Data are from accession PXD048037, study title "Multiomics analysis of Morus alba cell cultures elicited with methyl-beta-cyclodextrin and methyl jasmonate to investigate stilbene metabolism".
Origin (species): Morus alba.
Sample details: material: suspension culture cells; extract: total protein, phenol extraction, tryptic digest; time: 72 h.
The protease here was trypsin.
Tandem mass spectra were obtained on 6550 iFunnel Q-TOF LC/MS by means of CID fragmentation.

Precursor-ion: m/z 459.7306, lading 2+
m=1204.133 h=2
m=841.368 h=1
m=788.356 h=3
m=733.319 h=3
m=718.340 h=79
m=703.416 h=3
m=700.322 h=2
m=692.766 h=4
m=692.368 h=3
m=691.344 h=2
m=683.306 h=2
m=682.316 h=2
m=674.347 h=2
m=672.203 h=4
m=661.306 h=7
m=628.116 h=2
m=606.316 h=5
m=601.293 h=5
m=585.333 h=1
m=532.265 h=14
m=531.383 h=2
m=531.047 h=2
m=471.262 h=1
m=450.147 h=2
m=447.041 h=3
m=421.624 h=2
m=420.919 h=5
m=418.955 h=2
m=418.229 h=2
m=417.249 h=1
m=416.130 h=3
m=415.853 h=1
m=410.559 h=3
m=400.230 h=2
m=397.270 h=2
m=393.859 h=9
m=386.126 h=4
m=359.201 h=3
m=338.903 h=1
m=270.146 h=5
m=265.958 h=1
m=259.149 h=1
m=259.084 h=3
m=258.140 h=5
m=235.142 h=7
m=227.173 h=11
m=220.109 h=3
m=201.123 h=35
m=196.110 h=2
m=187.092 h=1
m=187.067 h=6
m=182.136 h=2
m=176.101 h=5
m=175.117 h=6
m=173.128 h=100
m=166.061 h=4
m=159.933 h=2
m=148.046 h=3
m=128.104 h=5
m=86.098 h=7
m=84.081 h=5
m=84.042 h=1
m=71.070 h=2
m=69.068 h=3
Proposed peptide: SIGEDEIR 0.98
Calculated monoisotopic mass: 917.4454 Da
Precursor mass error: +1.3 ppm
Intensity explained: 62%
Bonds covered: 5 of 7
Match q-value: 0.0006
From protein: RRM domain-containing protein (L484_018090, W9R5T2)
Order not fixed by the main ion series: S1-I2, E6-I7
Peaks accounted for: 84.04 -> immonium E-H2O, 86.10 -> immonium L/I, 173.13 -> a_2, 175.12 -> y_1, 187.07 -> internal GE, 201.12 -> b_2, 258.14 -> b_3, 417.25 -> y_3, 532.27 -> y_4, 661.31 -> y_5, 700.32 -> y_6-H2O, 718.34 -> y_6